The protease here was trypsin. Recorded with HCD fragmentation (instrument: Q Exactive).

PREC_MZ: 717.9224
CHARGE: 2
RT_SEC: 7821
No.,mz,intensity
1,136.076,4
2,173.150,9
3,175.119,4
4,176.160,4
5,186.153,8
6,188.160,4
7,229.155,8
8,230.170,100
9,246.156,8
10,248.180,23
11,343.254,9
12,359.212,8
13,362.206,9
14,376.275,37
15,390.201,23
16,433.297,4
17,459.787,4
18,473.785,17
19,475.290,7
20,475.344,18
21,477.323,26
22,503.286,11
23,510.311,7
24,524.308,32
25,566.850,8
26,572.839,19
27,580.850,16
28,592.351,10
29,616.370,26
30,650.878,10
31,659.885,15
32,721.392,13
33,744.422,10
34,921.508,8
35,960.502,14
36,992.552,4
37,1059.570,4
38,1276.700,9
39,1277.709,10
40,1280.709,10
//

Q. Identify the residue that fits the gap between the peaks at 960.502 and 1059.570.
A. Here the gap is 99.068, a match for valine (V) with its residue mass of 99.068.

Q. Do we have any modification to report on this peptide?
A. Yes. Modification(s): a TMT 6/10/11-plex tag on the N-terminus, carbamidomethylation on C1 and a TMT 6/10/11-plex tag on K8.

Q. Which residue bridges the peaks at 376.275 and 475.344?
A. Peak-to-peak difference 99.069; matches valine (V), residue mass 99.068.

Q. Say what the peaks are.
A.
* 230.170 = cleaved tag
* 362.206 = a1
* 376.275 = y1
* 390.201 = b1
* 475.290 = a2
* 475.344 = y2
* 503.286 = b2
* 616.370 = b3
* 744.422 = b4
* 960.502 = b6
* 1059.570 = b7

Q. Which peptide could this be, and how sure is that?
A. (tmt)-C(cam)ILQTDVK(tmt), 99%
Likely interfering peptide: (tmt)-EK(tmt)TETLASLEDTK(tmt), 3+, precursor 718.08. Ions: y2 477.323, y3 592.351, y4 721.392, y6 921.508, y7 992.552